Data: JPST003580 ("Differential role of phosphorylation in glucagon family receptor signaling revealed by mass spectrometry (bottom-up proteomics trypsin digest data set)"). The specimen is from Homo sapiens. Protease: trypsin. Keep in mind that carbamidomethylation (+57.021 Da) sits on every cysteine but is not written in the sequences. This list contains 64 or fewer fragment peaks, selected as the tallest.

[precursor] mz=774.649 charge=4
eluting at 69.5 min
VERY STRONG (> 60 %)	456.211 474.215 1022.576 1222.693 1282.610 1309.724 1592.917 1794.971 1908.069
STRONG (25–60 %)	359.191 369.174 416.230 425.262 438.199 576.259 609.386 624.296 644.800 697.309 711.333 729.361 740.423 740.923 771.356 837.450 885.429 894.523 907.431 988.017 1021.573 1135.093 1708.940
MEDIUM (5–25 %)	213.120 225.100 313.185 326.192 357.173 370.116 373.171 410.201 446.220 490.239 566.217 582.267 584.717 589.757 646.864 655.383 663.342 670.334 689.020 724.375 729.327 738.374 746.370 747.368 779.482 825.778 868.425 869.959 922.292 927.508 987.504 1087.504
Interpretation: EGSLSPASVGSDTLSDLGISSLQDGLALHIR (99%)
Mods: none
Matched intensity: 48%
Bond coverage: 15 of 30
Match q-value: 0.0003
Assignments:
m/z 425.262: y3
m/z 609.386: y5
m/z 779.482: y7
m/z 894.523: y8
m/z 1022.576: y9
m/z 1222.693: y11
m/z 1309.724: y12
m/z 740.423: y14^2
m/z 1592.917: y15
m/z 1794.971: y17
m/z 1908.069: y18
m/z 474.215: b5
m/z 729.327: b8
m/z 885.429: b10
m/z 1087.504: b12
m/z 646.864: y12-NH3^2
m/z 369.174: b4-H2O
m/z 456.211: b5-H2O
m/z 624.296: b7-H2O
m/z 711.333: b8-H2O
m/z 373.171: int SDLG
m/z 740.923: y14^2 isotope